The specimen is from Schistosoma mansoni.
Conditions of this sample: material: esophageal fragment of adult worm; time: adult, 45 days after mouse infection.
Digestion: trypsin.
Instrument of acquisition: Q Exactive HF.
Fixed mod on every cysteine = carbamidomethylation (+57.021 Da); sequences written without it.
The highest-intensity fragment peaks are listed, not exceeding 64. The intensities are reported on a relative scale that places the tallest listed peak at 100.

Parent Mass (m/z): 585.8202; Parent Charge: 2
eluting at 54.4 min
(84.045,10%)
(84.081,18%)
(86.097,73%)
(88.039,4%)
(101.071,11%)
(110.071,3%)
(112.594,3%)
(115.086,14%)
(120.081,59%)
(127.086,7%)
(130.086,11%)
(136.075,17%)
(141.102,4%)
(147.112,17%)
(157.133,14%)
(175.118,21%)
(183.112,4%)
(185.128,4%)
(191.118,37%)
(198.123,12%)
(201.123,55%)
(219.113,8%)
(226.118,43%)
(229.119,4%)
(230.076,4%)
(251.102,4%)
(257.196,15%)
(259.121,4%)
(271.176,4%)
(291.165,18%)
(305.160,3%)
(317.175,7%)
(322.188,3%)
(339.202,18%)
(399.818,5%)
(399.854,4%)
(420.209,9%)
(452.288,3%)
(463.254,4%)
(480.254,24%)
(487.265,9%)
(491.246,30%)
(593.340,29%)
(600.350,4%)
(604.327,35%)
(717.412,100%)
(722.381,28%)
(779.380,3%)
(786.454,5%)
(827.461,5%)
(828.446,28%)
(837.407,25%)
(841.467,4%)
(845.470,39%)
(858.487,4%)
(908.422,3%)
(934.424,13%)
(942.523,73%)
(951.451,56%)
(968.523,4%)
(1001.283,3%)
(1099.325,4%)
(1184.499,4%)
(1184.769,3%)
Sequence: DIPQLIAEGSK, 0.99
Modifications: none; Elemental formula: C51H87N13O18; Theoretical neutral mass: 1169.6292 Da; Protein: Large ribosomal subunit protein P2 (G4VFI4); Protein positions: 50-60; Order taken from the database: D1-I2, G9-S10
Fragment annotation:
147.112	y1
291.165	y3
420.209	y4
491.246	y5
604.327	y6
717.412	y7
845.470	y8
942.523	y9
229.119	b2
130.086	y1-NH3
827.461	y8-H2O
828.446	y8-NH3
463.254	y9-NH3^2
88.039	a1
201.123	a2
157.133	internal IA-CO
185.128	internal IA
198.123	internal PQ-CO
226.118	internal PQ
339.202	internal IPQ
452.288	internal IPQL
84.045	immonium E-H2O
84.081	immonium K-NH3
86.097	immonium L/I
101.071	immonium Q
Looks chimeric with: AFNDELSAFR, 2+, precursor 585.28. Ions: y1 175.118, b2 219.113, y2 322.188, y4 480.254, y5 593.340, y6 722.381, y7 837.407, y8 951.451